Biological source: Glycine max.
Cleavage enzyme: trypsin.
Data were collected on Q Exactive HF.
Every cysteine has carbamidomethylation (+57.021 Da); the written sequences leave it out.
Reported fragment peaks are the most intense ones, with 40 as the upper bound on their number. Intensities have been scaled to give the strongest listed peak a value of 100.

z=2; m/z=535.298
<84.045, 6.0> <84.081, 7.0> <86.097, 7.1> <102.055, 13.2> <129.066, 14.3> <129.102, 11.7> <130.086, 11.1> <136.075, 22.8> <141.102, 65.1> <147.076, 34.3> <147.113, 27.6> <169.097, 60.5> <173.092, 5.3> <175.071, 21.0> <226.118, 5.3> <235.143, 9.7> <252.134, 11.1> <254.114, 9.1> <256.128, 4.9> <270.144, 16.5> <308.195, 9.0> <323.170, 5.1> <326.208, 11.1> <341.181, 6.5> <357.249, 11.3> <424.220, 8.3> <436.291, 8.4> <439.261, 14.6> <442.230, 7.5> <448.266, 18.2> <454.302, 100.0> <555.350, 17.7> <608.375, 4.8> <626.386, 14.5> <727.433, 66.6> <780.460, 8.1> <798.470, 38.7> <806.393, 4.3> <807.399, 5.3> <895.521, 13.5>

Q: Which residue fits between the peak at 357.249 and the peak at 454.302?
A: The match is proline (P): gap 97.053, residue mass 97.053.

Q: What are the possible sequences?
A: SSPATATPPIK (confident, 99%)

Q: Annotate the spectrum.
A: 147.113 (y1), 357.249 (y3), 454.302 (y4), 555.350 (y5), 626.386 (y6), 727.433 (y7), 798.470 (y8), 895.521 (y9), 448.266 (y9^2+), 175.071 (b2), 129.102 (y1-H2O), 130.086 (y1-NH3), 436.291 (y4-H2O), 608.375 (y6-H2O), 780.460 (y8-H2O), 439.261 (y9-H2O^2+), 254.114 (b3-H2O), 147.076 (a2), 141.102 (int(PA-CO)), 169.097 (int(PA)), 173.092 (int(AT)), 252.134 (int(PAT-H2O)), 256.128 (int(SPA)), 270.144 (int(PAT)), 308.195 (int(PPI)), 341.181 (int(PATA)), 442.230 (int(PATAT)), 84.081 (imm K-NH3), 86.097 (imm L/I)

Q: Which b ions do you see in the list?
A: b2.